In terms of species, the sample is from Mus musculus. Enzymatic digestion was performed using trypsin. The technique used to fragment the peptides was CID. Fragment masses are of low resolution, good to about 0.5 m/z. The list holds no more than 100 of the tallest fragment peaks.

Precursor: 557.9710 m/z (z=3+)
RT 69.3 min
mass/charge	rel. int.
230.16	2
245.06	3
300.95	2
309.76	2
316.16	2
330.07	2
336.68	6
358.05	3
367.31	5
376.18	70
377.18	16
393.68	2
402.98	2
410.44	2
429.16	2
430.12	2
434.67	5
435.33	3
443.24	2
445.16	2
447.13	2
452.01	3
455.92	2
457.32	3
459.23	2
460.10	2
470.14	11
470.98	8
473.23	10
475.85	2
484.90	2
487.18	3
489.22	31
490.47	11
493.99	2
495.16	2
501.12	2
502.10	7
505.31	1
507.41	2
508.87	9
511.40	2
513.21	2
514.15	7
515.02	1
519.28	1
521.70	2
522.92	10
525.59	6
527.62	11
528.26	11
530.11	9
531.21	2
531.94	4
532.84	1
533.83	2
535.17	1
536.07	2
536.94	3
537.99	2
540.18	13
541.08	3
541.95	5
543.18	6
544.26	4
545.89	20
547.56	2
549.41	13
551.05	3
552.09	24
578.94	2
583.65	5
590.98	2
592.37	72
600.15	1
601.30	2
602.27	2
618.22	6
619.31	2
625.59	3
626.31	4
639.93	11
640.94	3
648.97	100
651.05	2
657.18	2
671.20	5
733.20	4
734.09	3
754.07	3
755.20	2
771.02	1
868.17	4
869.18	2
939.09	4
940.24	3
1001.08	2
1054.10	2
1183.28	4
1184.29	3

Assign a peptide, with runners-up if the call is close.
(+229.16)-VDFYNADELK(+229.16), probability 99%

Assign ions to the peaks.
* 648.97 = b9^2
* 592.37 = b8^2
* 376.18 = y1
* 489.22 = y2
* 552.09 = parent-18^3
* 377.18 = y1 13C
* 639.93 = b9-18^2
* 527.62 = b7^2
* 470.14 = b6^2
* 618.22 = y3
* 733.20 = y4
* 619.31 = y3 13C

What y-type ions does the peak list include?
y1, y2, y3 and y4.

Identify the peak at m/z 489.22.
The peak at m/z 489.22 comes from y2, that is, the last 2 residues (LK), charge 1+.